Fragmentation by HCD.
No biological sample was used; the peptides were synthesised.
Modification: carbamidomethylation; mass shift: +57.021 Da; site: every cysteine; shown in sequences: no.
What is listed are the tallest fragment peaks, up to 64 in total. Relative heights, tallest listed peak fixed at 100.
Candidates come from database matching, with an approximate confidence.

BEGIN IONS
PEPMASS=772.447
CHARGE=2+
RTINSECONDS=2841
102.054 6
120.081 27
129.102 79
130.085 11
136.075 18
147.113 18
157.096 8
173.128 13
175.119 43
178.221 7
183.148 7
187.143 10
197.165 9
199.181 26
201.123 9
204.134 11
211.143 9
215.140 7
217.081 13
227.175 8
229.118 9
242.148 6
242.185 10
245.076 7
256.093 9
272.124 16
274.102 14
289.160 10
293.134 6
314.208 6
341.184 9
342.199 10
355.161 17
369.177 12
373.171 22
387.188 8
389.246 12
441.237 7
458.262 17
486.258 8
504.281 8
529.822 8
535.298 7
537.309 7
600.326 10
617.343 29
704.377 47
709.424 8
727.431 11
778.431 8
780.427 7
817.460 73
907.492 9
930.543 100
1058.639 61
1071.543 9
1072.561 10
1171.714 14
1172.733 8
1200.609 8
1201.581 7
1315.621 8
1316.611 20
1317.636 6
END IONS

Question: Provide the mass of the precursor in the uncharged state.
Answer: (m/z − 1.00728) × 2 = 1542.879 Da.

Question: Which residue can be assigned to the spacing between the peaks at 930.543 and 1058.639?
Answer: Spacing 128.096 -> lysine (K), residue mass 128.095.

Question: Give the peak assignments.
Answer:
m/z 129.102: a2
m/z 157.096: b2
m/z 173.128: internal LS-CO
m/z 175.119: y1
m/z 183.148: internal PL-CO
m/z 187.143: internal TL-CO
m/z 199.181: internal LL-CO
m/z 201.123: internal LS
m/z 211.143: internal PL
m/z 215.140: internal TL
m/z 217.081: internal DT
m/z 227.175: internal LL
m/z 242.185: internal LK
m/z 256.093: internal GDT-H2O
m/z 272.124: b3
m/z 274.102: internal GDT
m/z 314.208: internal LLS
m/z 355.161: b4-H2O
m/z 373.171: b4
m/z 387.188: internal GDTL
m/z 458.262: a5
m/z 486.258: b5
m/z 529.822: y9++
m/z 617.343: y5
m/z 704.377: y6
m/z 709.424: b7-H2O
m/z 727.431: b7
m/z 817.460: y7
m/z 930.543: y8
m/z 1058.639: y9
m/z 1171.714: y10

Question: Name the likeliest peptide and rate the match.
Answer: VGDTLKLLSPLMTR (almost certain, 99%)

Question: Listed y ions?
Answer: y1, y5, y6, y7, y8, y9 and y10.

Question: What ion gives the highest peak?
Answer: The identity of the m/z 930.543 peak is y8: the last 8 residues (LLSPLMTR), charge 1+.

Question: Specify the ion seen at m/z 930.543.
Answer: The signal at m/z 930.543 is annotated y8: the last 8 residues (LLSPLMTR), charge 1+.

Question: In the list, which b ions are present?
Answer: b2, b3, b4, b5 and b7.